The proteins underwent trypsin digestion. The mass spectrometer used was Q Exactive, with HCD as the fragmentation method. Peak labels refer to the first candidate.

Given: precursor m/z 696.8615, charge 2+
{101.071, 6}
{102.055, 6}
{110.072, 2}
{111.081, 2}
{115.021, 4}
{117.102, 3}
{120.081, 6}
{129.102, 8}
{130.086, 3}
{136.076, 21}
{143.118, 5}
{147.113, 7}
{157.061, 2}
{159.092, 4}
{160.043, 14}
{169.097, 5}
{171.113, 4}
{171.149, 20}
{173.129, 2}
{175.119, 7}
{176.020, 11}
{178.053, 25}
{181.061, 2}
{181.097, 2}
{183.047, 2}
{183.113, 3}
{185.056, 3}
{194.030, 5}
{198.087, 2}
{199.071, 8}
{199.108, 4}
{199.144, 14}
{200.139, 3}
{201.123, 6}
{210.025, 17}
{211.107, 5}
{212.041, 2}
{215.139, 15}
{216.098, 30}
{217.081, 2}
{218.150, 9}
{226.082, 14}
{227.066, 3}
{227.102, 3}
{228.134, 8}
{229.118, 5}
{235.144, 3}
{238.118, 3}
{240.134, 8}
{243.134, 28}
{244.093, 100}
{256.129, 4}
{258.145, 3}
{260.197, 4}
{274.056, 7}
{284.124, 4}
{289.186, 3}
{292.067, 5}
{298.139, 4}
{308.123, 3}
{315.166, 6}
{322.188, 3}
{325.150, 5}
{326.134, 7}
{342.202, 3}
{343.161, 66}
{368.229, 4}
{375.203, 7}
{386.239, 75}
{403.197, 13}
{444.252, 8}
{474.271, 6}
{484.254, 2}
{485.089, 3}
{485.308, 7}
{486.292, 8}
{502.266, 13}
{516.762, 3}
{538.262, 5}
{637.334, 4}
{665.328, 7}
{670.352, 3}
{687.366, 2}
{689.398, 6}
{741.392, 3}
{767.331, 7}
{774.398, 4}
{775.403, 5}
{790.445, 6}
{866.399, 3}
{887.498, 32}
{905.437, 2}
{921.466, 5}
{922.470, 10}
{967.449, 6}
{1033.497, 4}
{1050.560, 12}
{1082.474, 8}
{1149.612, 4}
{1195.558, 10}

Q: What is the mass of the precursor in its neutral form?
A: 1391.708 Da, i.e. (m/z − 1.00728) × 2.

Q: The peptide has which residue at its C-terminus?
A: Lysine, i.e. K.

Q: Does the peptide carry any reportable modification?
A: No, none.

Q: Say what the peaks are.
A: 147.113 = y1 +K, 218.150 = y2 +A, 289.186 = y3 +A, 386.239 = y4 +P, 485.308 = y5 +V, 689.398 = y7 +GF, 790.445 = y8 +T, 887.498 = y9 +P, 444.252 = y9²⁺, 1050.560 = y10 +Y, 244.093 = b2 +NE, 343.161 = b3 +V, 129.102 = y1-H2O, 130.086 = y1-NH3, 200.139 = y2-H2O, 201.123 = y2-NH3, 368.229 = y4-H2O, 226.082 = b2-H2O, 227.066 = b2-NH3, 325.150 = b3-H2O, 326.134 = b3-NH3, 216.098 = a2, 315.166 = a3, 169.097 = int. PA, 171.113 = int. PT-CO, 181.097 = int. PT-H2O, 199.108 = int. PT, 211.107 = int. EV-H2O, 229.118 = int. EV, 238.118 = int. PTG-H2O, 240.134 = int. PAA, 256.129 = int. PTG, 403.197 = int. PTGF, 502.266 = int. PTGFV, 102.055 = Imm-E, 120.081 = Imm-F, 136.076 = Imm-Y

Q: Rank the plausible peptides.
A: NEVYPTGFVPAAK (0.99)
Likely co-fragmented peptide: VVLDTVNDSEFR, charge 2, m/z 697.35; its peaks: 175.119 = y1, 199.144 = b2, 322.188 = y2, 538.262 = y4, 767.331 = y6, 866.399 = y7, 967.449 = y8, 1082.474 = y9, 1195.558 = y10